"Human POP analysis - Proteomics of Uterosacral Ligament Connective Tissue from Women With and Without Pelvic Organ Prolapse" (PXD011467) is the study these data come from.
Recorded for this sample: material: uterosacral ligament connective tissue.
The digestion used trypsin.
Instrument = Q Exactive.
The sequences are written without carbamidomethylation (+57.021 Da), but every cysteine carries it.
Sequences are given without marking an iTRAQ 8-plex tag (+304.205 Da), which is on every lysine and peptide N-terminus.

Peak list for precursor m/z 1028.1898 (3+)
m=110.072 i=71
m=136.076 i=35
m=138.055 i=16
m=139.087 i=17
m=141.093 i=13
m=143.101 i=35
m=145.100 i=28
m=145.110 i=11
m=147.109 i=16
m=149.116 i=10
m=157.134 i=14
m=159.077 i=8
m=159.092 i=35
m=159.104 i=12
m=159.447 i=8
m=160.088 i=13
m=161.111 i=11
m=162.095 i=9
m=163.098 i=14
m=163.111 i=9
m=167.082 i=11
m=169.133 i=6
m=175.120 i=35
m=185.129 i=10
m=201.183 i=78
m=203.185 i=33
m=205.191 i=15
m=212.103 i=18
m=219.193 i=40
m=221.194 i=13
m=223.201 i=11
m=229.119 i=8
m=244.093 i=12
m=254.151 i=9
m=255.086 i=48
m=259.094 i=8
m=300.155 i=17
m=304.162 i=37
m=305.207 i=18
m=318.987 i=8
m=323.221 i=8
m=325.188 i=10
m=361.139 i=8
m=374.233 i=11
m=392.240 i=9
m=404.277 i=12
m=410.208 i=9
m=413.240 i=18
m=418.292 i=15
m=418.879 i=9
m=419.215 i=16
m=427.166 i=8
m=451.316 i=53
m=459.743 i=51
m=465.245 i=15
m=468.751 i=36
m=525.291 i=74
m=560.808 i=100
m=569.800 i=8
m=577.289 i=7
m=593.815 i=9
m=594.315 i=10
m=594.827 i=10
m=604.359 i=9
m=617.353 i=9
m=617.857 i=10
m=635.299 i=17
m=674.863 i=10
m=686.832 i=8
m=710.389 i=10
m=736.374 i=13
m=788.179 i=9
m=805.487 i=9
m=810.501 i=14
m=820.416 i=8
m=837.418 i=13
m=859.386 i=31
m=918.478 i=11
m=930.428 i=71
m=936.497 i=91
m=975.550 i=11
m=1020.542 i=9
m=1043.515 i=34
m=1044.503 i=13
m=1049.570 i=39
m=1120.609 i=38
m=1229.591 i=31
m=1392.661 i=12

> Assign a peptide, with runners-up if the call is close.
STQDTVIALDALSAYWIASHTTEER (very high, 99%)

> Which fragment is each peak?
b6 936.497; Imm-H 110.072; y8 930.428; b7 1049.570; b8 1120.609; y2 304.162; Imm-W 159.092; y1 175.120; Imm-Y 136.076; y9 1043.515; y7 859.386; y10 1229.591; int(IALD) 413.240; int(ALD) 300.155; y5 635.299; b5 837.418; b4 736.374; y11 1392.661; b6-H2O 918.478; b1 392.240

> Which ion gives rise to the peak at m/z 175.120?
You are looking at y1 at m/z 175.120, which corresponds to the last residue (R), charge 1+.

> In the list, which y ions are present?
y1, y2, y5, y7, y8, y9, y10 and y11.

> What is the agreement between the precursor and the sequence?
Using the theoretical m/z of 1028.1927, one obtains an error of -2.8 ppm.